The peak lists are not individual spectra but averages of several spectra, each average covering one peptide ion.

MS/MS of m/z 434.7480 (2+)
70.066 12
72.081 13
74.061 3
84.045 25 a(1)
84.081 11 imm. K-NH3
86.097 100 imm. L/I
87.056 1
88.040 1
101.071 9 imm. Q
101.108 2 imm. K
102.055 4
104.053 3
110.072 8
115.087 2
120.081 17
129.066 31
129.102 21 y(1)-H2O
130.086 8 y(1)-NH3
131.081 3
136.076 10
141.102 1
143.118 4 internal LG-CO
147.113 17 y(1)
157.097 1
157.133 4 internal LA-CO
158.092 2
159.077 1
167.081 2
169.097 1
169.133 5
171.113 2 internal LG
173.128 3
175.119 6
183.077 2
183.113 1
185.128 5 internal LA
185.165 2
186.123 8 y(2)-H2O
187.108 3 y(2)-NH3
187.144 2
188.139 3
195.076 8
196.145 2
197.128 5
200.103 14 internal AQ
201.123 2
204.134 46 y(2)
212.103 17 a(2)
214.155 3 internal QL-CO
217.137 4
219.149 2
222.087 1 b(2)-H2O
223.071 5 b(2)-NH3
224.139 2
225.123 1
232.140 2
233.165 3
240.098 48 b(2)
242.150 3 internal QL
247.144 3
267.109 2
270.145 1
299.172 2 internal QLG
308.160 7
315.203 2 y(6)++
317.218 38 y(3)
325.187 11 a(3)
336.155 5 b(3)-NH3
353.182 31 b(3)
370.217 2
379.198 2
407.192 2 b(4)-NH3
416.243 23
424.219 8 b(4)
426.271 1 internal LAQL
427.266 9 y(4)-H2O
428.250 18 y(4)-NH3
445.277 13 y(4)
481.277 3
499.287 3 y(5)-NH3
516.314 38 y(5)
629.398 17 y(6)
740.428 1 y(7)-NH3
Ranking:
  Q(pyro)QLAQLGK (confidence 99%)
Modifications: cyclisation to pyroglutamate on Q1 | Chemical formula: C38H65N11O12 | Intensity explained: 72% | Protein: Ketol-acid reductoisomerase (NADP(+)) (ilvC, P05793) | Protein positions: 12-19 | Species: Escherichia coli | Order not shown by the fragments: Q1-Q2

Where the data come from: Sample origin: Escherichia coli. Fragmentation type: HCD.